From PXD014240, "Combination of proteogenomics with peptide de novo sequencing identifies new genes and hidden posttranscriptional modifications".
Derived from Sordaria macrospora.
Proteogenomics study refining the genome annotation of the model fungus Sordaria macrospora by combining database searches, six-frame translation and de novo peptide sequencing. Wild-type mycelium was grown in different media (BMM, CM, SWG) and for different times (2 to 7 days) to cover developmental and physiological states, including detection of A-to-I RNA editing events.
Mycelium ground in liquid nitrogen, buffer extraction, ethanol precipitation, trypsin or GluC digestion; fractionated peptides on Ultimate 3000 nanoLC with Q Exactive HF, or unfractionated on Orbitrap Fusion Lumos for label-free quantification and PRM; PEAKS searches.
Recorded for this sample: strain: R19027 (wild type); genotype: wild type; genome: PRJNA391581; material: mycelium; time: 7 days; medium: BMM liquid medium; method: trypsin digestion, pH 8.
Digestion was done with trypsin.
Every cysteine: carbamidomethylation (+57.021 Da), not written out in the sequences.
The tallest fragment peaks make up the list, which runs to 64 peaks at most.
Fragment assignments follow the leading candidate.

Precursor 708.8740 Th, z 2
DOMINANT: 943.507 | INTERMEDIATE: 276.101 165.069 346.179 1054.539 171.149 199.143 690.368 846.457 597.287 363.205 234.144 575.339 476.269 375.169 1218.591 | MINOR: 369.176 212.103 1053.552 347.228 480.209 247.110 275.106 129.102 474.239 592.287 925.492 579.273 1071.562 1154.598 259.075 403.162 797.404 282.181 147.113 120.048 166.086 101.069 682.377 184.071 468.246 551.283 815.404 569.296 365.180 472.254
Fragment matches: 147.113 (y1), 234.144 (y2), 347.228 (y3), 476.269 (y4), 575.339 (y5), 690.368 (y6), 846.457 (y8), 943.507 (y9), 472.254 (y9++), 1071.562 (y10), 1218.591 (y11), 199.143 (b2), 346.179 (b3), 474.239 (b4), 129.102 (y1-H2O), 925.492 (y9-H2O), 1053.552 (y10-H2O), 1054.539 (y10-NH3), 1154.598 (y11-CH4SO), 282.181 (b3-CH4SO), 171.149 (a2), 247.110 (int(VM[Oxidation])), 276.101 (int(M[Oxidation]Q)), 369.176 (int(PGVD)), 375.169 (int(VM[Oxidation]Q)), 468.246 (int(PGVDV)), 597.287 (int(PGVDVE)), 101.069 (imm Q)
Proposed peptide: VVM[Oxidation]QPGVDVEISK
Confidence: confident
Modified residues: oxidation on M3 | Elemental formula: C61H105N15O21S | Share of listed intensity explained: 81% | Backbone bonds with an ion: 10 of 12 | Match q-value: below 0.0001 | Source protein: Large ribosomal subunit protein uL6 alpha-beta domain-containing protein (SMACR_04274, A0A8S9A2S4) | Position in protein: 128-140 | Species: Sordaria macrospora | Observed mass: 1415.733 Da | Residues the ladder does not order: G6-V7